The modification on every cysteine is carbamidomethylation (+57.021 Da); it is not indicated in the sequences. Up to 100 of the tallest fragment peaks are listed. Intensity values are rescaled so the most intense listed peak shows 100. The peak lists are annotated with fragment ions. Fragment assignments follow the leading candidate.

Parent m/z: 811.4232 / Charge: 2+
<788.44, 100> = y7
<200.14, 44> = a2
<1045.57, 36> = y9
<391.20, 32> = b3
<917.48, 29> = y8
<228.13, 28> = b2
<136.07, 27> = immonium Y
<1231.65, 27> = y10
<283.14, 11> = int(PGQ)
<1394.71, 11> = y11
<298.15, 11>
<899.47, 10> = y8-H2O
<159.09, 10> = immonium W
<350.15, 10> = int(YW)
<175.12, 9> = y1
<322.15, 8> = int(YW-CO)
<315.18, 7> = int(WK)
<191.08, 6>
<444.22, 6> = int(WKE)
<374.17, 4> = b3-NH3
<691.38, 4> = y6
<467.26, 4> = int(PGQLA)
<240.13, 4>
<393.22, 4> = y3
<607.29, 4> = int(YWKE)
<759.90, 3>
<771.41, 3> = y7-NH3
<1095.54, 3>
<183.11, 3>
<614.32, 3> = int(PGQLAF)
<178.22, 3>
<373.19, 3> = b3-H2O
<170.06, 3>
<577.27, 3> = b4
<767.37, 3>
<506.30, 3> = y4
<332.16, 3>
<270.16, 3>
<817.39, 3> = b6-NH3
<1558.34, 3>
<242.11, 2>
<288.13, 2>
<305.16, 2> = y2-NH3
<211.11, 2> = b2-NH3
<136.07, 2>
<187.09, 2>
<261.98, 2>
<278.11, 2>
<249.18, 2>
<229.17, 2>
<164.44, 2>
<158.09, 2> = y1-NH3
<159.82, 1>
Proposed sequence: NLYWKEPGQLAFR - 99%
Modified residues: none; Formula: C77H112N20O19; Calculated mass: 1620.8413 Da; Explained intensity: 87%; Bonds covered: 9 of 12; From protein: Peptidase family S33-like protein (Fjoh_1699, A5FJ84); Residues: 159-171; Protein's organism: Flavobacterium johnsoniae; Precursor neutral mass: 1620.832 Da; Order not fixed by the main ion series: N1-L2, G8-Q9, A11-F12

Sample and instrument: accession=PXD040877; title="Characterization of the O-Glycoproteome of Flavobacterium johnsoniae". Origin (species): Flavobacterium johnsoniae UW101. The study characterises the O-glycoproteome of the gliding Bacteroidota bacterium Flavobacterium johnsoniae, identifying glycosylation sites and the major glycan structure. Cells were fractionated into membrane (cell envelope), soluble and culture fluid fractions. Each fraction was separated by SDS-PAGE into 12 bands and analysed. Recorded for this sample: strain: UW101; material: soluble fraction; extract: SDS-PAGE gel bands, trypsin digest. Digestion was done with trypsin. Acquisition instrument: Orbitrap Fusion Lumos.